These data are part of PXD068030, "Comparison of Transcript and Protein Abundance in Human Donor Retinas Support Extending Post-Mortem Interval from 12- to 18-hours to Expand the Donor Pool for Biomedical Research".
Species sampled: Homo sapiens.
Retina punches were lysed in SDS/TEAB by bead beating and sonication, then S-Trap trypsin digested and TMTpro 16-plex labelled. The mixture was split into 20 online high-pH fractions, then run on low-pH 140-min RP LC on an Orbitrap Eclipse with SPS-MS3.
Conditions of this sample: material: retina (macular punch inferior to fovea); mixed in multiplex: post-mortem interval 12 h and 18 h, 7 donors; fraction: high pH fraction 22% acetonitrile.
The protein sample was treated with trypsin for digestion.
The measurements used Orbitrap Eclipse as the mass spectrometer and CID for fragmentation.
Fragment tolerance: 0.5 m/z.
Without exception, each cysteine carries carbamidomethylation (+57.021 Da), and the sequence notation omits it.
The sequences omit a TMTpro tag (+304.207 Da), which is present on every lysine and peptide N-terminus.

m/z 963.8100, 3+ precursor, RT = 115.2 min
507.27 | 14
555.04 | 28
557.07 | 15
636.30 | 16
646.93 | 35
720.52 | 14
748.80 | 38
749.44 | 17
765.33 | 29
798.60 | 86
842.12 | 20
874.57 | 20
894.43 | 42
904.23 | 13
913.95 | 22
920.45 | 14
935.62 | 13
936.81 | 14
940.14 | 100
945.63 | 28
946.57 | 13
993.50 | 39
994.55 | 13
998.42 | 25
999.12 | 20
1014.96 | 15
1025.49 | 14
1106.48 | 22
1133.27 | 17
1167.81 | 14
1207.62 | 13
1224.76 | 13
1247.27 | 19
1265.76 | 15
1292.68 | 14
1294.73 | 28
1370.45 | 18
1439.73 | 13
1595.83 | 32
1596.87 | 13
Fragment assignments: 507.27 (y4), 636.30 (y5), 765.33 (y6), 894.43 (y7), 993.50 (y8), 1106.48 (y9), 1207.62 (y10), 1294.73 (y11), 920.45 (b5), 1292.68 (b8), 646.93 (b8++), 1439.73 (b9), 720.52 (b9++), 748.80 (b10++), 1595.83 (b11), 798.60 (b11++), 842.12 (b12++), 998.42 (b15++), 1265.76 (b19++), 940.14 (b14-H2O++), 994.55 (y8 M+1), 1596.87 (b11 M+1)
Rank 1: LLEEMDQEFGVSTLVEEEFGQR 99%
Theoretical neutral mass: 2888.4074 Da; Error: +0.3 ppm; Backbone bonds with an ion: 13 of 21; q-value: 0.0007; Source protein: U4/U6.U5 tri-snRNP-associated protein 1 (SART1, O43290); Residues: 223-244; Order not fixed by the main ion series: L1-M5, D6-E8, G20-R22